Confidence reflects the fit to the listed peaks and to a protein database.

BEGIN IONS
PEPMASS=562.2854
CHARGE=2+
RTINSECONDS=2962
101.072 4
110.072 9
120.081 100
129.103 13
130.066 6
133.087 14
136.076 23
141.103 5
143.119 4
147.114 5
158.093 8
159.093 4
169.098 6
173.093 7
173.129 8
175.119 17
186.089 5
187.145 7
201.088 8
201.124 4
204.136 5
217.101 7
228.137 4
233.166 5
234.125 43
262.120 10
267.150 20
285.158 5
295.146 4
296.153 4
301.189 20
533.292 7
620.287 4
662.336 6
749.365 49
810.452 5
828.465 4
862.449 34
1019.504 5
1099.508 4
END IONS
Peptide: NFISENIMR
Match confidence: 99%
Modified residues: none | Share of listed intensity explained: 62% | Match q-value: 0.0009 | Species: Saccharomyces cerevisiae | Precursor neutral mass: 1122.556 Da
Assignments: imm(F) 120.081, y1-NH3 158.093, internal IS-CO 173.129, y1 175.119, internal IS 201.124, internal NI 228.137, a2 234.125, b2 262.120, y4++ 267.150, y4 533.292, y5 662.336, y6 749.365, y7 862.449

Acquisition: Sample species: Saccharomyces cerevisiae. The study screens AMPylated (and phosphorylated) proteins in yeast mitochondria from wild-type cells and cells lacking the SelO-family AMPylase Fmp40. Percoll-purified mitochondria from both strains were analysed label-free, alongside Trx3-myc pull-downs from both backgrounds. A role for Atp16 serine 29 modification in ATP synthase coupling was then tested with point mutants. Experimental condition: material: mitochondria; genotype: fmp40 deletion; method: Orbitrap Exploris 480, DDA positive mode. Peptides were produced with trypsin as the protease. MS2 fragmentation method: HCD.